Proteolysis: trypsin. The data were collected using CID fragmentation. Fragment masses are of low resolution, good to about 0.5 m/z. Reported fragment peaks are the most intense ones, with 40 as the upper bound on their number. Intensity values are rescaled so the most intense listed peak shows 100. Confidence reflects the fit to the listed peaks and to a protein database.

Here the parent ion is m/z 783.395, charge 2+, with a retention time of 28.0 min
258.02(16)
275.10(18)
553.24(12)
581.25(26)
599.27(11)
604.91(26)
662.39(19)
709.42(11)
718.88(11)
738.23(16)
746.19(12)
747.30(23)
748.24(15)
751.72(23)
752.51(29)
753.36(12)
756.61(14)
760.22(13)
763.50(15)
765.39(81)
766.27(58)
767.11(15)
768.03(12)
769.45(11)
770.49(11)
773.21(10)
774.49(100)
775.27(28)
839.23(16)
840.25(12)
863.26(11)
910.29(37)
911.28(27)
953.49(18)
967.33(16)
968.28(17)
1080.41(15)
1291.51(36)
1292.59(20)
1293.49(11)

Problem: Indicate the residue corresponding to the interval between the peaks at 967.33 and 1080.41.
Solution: The two peaks differ by 113.08; this matches leucine or isoleucine (L/I), residue mass 113.08.

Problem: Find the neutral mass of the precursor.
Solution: A neutral mass of 1564.775 Da follows from (m/z − 1.00728) × 2.

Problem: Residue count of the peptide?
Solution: The peptide is 13 residues long.

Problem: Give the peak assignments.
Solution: 275.10 [y2] | 553.24 [y4] | 738.23 [y6] | 839.23 [y7] | 967.33 [y8] | 1080.41 [y9] | 604.91 [y10 2+] | 662.39 [y11 2+] | 718.88 [y12 2+] | 599.27 [b5] | 1291.51 [b11] | 258.02 [y2-NH3] | 581.25 [b5-H2O] | 774.49 [parent-H2O 2+] | 1292.59 [b11 isotope]

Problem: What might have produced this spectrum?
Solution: ELDKLQTANYDQK, 99%

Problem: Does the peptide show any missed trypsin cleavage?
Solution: No cut occurred after K4, so the count is 1.